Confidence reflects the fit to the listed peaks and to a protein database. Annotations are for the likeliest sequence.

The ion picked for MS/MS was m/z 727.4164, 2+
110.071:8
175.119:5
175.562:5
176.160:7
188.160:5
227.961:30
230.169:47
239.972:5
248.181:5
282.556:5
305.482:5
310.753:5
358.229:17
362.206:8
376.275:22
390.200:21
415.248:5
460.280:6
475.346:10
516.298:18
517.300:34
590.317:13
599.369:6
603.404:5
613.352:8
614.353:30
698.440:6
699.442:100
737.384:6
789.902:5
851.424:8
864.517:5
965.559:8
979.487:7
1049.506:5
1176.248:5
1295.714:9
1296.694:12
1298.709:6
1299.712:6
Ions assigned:
y1: 376.28
y2: 475.35
y3: 603.40
y5: 864.52
y6: 965.56
b1: 390.20
b3: 590.32
b4: 737.38
b5: 851.42
b6: 979.49
a1: 362.21
cleaved tag: 230.17
Peptide: (+229.16)-C(+57.02)VTFNQVK(+229.16), probability 99%
Elemental formula: C59[13C]8H110N14[15N]2O17S
Precursor error: +1.2 ppm
Share of listed intensity explained: 31%
Bond coverage: 7 of 7
From protein: Tryptophan--tRNA ligase, cytoplasmic (TrpRS, Q0KI98)
Residues: 218-225
Species: Drosophila melanogaster

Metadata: Material from Drosophila melanogaster was analysed. Enzyme used for proteolysis: trypsin. How were the spectra acquired? On Orbitrap Fusion, using HCD.